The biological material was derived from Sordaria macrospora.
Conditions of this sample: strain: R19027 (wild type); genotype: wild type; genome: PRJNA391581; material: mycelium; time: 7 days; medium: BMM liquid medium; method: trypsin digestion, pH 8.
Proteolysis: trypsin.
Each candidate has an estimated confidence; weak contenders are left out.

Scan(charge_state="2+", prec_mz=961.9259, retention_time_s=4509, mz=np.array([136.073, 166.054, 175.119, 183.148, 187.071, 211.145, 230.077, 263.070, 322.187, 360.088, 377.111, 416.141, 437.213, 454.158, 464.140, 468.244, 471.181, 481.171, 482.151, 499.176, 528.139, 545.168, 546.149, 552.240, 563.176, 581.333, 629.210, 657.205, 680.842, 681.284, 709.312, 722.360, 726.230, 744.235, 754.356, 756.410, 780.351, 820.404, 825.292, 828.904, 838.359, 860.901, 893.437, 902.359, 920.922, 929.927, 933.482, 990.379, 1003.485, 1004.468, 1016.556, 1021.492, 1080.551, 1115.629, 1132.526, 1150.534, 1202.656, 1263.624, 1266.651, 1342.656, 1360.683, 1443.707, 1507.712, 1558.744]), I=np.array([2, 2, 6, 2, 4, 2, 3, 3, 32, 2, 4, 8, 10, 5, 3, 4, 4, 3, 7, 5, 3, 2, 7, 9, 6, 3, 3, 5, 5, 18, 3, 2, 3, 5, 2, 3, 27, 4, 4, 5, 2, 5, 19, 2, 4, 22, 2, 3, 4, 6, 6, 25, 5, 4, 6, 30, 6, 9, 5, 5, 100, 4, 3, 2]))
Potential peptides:
1. GENDM[+15.9949]PLEQIVEDDFR (confident)
Chemical formula: C80H123N21O32S | Share of listed intensity explained: 80% | Cleavages seen: 13 of 15 | Source protein: beta-glucosidase (SMACR_02293, A0A8S8ZHS7) | Position in protein: 384-399 | Order not shown by the fragments: G1-E2, N3-D4
Matched peaks:
ion	m/z
y1	175.119
PL-28 internal	183.148
b2	187.071
PL internal	211.145
ND internal	230.077
DM[+15.9949] internal	263.070
y2	322.187
NDM[+15.9949] internal	377.111
b4	416.141
y3	437.213
PLEQ internal	468.244
b5-64	499.176
b5-18	545.168
b5-17	546.149
y4	552.240
b5	563.176
PLEQI internal	581.333
y11^2	680.842
y5	681.284
b7-64	709.312
y12-64^2	722.360
y12^2	754.356
y6	780.351
b8-64	838.359
y7	893.437
b8	902.359
precursor-64^2	929.927
y8-18	1003.485
y8-17	1004.468
y8	1021.492
y9-18	1132.526
y9	1150.534
y10	1263.624
y11-18	1342.656
y11	1360.683
y12-64	1443.707
y12	1507.712
y13-64	1558.744